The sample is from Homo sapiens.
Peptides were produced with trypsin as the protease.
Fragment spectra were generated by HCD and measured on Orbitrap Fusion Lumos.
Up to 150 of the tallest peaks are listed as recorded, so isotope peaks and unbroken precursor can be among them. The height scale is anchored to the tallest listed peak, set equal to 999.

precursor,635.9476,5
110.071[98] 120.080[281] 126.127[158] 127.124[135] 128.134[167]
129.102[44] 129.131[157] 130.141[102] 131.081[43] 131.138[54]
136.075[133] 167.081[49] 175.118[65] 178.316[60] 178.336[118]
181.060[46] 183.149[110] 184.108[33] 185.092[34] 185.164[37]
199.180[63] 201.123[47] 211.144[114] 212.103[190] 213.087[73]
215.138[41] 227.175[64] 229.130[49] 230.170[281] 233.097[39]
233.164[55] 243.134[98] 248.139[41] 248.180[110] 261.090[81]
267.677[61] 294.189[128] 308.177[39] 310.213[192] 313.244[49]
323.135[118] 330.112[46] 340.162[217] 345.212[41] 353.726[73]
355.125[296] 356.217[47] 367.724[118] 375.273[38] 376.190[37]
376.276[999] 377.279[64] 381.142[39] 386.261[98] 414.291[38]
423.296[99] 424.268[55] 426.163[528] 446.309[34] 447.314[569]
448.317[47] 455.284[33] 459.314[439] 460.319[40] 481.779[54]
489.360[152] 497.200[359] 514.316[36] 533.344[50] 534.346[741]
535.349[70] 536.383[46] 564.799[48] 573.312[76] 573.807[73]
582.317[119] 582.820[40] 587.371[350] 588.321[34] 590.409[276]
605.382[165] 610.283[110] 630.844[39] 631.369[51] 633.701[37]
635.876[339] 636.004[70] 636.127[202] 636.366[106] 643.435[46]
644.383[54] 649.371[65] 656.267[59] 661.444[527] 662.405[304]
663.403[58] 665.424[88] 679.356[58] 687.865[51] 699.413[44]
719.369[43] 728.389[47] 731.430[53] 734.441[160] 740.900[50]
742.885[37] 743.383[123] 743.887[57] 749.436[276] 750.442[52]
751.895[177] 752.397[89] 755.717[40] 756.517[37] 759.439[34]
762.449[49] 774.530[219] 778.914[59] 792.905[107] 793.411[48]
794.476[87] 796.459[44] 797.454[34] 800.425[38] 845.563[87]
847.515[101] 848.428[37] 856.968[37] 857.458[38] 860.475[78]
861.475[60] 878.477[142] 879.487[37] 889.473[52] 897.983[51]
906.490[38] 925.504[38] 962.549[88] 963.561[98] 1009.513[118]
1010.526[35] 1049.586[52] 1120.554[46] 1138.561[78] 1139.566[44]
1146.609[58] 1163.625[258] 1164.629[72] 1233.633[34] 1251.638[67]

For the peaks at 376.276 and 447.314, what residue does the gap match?
Difference 71.038, in line with alanine (A) (residue mass 71.037).

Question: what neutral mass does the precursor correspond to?
It comes to 3174.702 Da, via (m/z − 1.00728) × 5.

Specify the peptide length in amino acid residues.
Length: 25 residues.

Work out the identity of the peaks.
120.080 immonium F, 126.127 tag reporter, 127.124 tag reporter, 128.134 tag reporter, 129.131 tag reporter, 130.141 tag reporter, 131.138 tag reporter, 183.149 int PL-28, 184.108 int NP-28, 199.180 int IL-28, 211.144 int PL, 212.103 int NP, 215.138 int LE-28, 227.175 int IL, 230.170 tag ion, 233.097 int EM-28, 243.134 int LE, 261.090 int EM, 267.677 y3(2+), 294.189 b3(2+), 310.213 int PLV, 340.162 int PNQ, 356.217 int ILE, 367.724 b4(2+), 376.190 int FID, 376.276 y1, 377.279 y1 13C, 423.296 int PLVI, 424.268 b5(2+), 447.314 y2, 448.317 y2 13C, 455.284 int VILE, 459.314 b2, 460.319 b2 13C, 481.779 b6(2+), 534.346 y3, 535.349 y3 13C, 536.383 int PLVIL, 573.312 b8-18(2+), 582.317 b8(2+), 582.820 b8(2+) 13C, 587.371 b3, 605.382 y4, 630.844 b9(2+), 649.371 int PNQPLV, 662.405 y5, 663.403 y5 13C, 665.424 int PLVILE, 679.356 b10-17(2+), 687.865 b10(2+), 731.430 y6-18, 734.441 b4, 742.885 b11-18(2+), 743.383 b11-17(2+), 743.887 b11-17(2+) 13C, 749.436 y6, 750.442 y6 13C, 751.895 b11(2+), 752.397 b11(2+) 13C, 800.425 b12(2+), 856.968 b13(2+), 860.475 y7-18, 861.475 y7-18 13C, 878.477 y7, 879.487 y7 13C, 897.983 b14-17(2+), 906.490 b14(2+), 962.549 b6, 963.561 b6 13C, 1009.513 y8, 1049.586 b7, 1120.554 y9-18, 1138.561 y9, 1139.566 y9 13C, 1146.609 b8-17, 1163.625 b8, 1164.629 b8 13C, 1233.633 y10-18, 1251.638 y10

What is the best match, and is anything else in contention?
TK(tmt)QFIDSNPNQPLVILEMESGASAK(tmt)
How sure: firm, 99%
Lower-ranked matches: none

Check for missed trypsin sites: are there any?
The enzyme failed to cut after K2, giving a count of 1.

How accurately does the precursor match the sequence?
Calculated m/z 635.9473 implies an error of +0.5 ppm.

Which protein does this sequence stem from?
Alanine--tRNA ligase, cytoplasmic (AARS1, P49588), residues 845 to 869.

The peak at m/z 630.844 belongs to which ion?
What appears at m/z 630.844 is b9(2+), namely the first 9 residues (TKQFIDSNP), charge 2+.